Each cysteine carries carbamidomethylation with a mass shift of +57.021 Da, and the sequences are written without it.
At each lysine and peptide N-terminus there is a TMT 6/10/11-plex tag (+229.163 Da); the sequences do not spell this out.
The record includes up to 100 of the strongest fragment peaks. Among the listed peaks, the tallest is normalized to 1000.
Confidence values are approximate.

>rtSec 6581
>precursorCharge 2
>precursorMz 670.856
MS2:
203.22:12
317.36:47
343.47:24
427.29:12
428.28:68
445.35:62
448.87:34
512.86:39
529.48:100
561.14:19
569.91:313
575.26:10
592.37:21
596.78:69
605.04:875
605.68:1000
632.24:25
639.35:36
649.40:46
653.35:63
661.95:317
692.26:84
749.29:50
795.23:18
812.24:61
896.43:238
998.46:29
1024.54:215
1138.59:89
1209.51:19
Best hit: LGEYGFQNAI - possible; LGEYGFQNAL - possible
I/L variants: identical fragment masses.
Peak annotations (best match):
203.22 y2
317.36 y3
343.47 b1
427.29 y4-H2O
428.28 y4-NH3
445.35 y4
529.48 b3
575.26 y5-NH3
592.37 y5
632.24 y6-NH3
649.40 y6
661.95 precursor-H2O²⁺
692.26 b4
749.29 b5
812.24 y7
896.43 b6
998.46 y9
1024.54 b7
1138.59 b8
1209.51 b9

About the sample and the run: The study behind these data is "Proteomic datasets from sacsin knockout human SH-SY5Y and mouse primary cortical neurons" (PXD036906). Source species: Mus musculus. The digest was prepared with trypsin. Acquired with CID fragmentation. Fragment m/z values are accurate only to about 0.5.